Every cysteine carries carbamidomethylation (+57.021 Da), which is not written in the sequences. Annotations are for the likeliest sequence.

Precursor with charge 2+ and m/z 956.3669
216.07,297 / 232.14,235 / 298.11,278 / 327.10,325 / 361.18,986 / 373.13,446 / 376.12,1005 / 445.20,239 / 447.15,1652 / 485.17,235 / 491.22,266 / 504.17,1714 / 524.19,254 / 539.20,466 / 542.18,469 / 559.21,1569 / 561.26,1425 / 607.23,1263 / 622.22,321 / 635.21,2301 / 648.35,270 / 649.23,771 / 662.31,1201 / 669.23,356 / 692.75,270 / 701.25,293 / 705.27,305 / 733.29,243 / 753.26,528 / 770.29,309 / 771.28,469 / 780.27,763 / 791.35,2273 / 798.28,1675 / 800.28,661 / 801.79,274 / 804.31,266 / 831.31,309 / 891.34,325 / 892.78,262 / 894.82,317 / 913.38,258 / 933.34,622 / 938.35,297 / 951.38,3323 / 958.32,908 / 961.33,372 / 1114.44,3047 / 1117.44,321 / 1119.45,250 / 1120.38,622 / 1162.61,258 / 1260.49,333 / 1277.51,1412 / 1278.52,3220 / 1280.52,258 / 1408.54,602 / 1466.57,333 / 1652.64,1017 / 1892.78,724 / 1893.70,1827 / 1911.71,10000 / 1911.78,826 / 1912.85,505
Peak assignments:
m/z 232.14: y2 +GR
m/z 361.18: y3 +E
m/z 561.26: y5 +AE
m/z 662.31: y6 +T
m/z 791.35: y7 +E
m/z 951.38: y8 +C
m/z 1114.44: y9 +Y
m/z 1277.51: y10 +Y
m/z 1408.54: y11 +M
m/z 733.29: y12++ +G
m/z 376.12: b3 +MED
m/z 447.15: b4 +A
m/z 504.17: b5 +G
m/z 635.21: b6 +M
m/z 798.28: b7 +Y
m/z 961.33: b8 +Y
m/z 1260.49: y10-NH3
m/z 780.27: b7-H2O
m/z 770.29: a7
m/z 933.34: a8
m/z 1911.71: precursor
Call: MEDAGMYYCETAEEGR, 0.99
Mods: only the fixed ones
Elemental formula: C77H114N20O31S3
Theoretical neutral mass: 1910.7121 Da
Matched intensity: 60%
Cleavages seen: 11 of 15
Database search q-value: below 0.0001
Precursor neutral mass: 1910.719 Da

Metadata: Proteolytic enzyme: trypsin. Analysis was carried out on timsTOF Pro.